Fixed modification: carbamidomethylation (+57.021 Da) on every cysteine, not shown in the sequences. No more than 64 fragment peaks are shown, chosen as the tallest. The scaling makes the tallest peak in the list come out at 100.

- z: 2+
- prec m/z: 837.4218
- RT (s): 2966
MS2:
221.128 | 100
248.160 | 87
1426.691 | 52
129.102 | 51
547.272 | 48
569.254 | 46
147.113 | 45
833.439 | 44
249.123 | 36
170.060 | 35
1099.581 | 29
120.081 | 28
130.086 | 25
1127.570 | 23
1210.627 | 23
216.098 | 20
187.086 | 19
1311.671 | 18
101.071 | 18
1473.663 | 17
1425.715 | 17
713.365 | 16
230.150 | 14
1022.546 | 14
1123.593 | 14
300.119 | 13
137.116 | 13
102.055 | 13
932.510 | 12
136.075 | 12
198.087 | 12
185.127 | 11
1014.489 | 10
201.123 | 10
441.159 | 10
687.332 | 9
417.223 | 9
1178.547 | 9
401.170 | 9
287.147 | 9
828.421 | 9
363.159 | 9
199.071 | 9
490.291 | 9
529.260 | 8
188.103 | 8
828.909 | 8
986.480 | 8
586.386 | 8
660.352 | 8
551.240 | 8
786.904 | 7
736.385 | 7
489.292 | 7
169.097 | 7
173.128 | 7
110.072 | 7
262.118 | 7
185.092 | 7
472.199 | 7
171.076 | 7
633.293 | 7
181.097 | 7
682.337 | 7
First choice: TFNTSTGGLLLPSDTK with a sodium ion in place of a proton (+21.982 Da); the site is not settled, probability 0.90
Protein match: X-ray repair cross-complementing protein 6 (XRCC6, P12956)
Residues: 302-317
Species: Homo sapiens
Measured neutral mass: 1672.829 Da
Annotated peaks:
* 221.128 = a2
* 248.160 = y2
* 1426.691 = b14
* 129.102 = y1-H2O
* 569.254 = y5
* 147.113 = y1
* 249.123 = b2
* 120.081 = imm F
* 130.086 = y1-NH3
* 1210.627 = y12
* 216.098 = internal-NT
* 1311.671 = y13
* 1425.715 = y14
* 713.365 = y14(2+)
* 230.150 = y2-H2O
* 1022.546 = y10
* 1123.593 = y11
* 198.087 = internal-NT-H2O
* 828.421 = prec-H2O(2+)
* 188.103 = internal-NT-CO
* 828.909 = prec-NH3(2+)
* 551.240 = b5
* 786.904 = y15(2+)
* 262.118 = internal-FN
* 185.092 = internal-PS
* 472.199 = y4
* 682.337 = y6

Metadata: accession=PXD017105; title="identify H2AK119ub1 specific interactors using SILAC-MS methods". The sample was sourced from Homo sapiens. Proteins were cut into peptides with trypsin. The measurements used Q Exactive as the mass spectrometer and HCD for fragmentation.